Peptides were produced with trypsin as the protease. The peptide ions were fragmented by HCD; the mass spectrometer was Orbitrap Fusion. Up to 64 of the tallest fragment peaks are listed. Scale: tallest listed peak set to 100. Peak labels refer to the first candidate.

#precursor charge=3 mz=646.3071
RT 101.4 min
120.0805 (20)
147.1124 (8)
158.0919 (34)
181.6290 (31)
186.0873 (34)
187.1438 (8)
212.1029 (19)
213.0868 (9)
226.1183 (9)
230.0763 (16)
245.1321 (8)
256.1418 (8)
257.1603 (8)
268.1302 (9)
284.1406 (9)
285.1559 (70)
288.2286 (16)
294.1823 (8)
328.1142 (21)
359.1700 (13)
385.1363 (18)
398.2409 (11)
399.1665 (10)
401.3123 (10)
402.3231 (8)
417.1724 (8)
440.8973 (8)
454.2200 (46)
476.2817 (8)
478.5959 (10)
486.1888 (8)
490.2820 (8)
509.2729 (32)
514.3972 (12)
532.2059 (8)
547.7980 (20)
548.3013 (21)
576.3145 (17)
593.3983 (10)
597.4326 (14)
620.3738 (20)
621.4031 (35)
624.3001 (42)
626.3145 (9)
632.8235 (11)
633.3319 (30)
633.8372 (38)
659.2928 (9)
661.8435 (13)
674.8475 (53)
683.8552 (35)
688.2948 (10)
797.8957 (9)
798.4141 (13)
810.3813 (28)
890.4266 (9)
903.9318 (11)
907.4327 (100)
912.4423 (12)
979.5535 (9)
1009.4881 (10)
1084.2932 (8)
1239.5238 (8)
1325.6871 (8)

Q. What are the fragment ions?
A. 147.1124 [y(1)], 294.1823 [y(2)], 509.2729 [y(5)], 624.3001 [y(6)], 810.3813 [y(7)], 907.4327 [y(8)], 454.2200 [y(8)(2+)], 186.0873 [b(2)], 285.1559 [b(3)], 398.2409 [b(4)], 659.2928 [y(12)-18(2+)], 688.2948 [y(13)-17(2+)], 268.1302 [b(3)-17], 158.0919 [a(2)], 257.1603 [a(3)], 230.0763 [internal DGG], 328.1142 [internal PDD], 385.1363 [internal GPDD], 399.1665 [internal PWD], 120.0805 [imm. F]

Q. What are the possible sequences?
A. NAVIFGPDDTPWDGGTFK, very strong, 99%

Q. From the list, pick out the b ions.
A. b2, b3 and b4.

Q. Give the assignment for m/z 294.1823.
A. The ion observed at m/z 294.1823 is y(2). It represents the last 2 residues (FK), charge 1+.